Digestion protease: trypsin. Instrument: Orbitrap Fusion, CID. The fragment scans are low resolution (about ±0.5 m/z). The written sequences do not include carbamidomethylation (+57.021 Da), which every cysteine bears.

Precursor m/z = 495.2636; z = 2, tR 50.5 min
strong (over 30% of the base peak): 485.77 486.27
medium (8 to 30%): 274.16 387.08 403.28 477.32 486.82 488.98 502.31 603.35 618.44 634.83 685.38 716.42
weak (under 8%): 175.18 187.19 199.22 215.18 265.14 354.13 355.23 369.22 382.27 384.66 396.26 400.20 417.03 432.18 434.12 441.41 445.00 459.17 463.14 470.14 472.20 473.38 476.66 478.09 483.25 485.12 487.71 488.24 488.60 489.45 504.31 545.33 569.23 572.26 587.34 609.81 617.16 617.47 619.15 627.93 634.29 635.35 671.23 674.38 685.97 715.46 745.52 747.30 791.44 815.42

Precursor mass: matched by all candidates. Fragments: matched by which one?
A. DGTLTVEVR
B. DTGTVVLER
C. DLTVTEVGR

It's A: DGTLTVEVR.

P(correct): 99%
Peak identities: 175.18 y1+, 274.16 b3+ or y2+, 369.22 b4-H2O+, 387.08 b4+, 403.28 y3+, 470.14 b5-H2O+, 486.27 p-H2O++, 488.24 b5+, 502.31 y4+, 569.23 b6-H2O+, 587.34 b6+, 603.35 y5+, 716.42 y6+, 815.42 b8+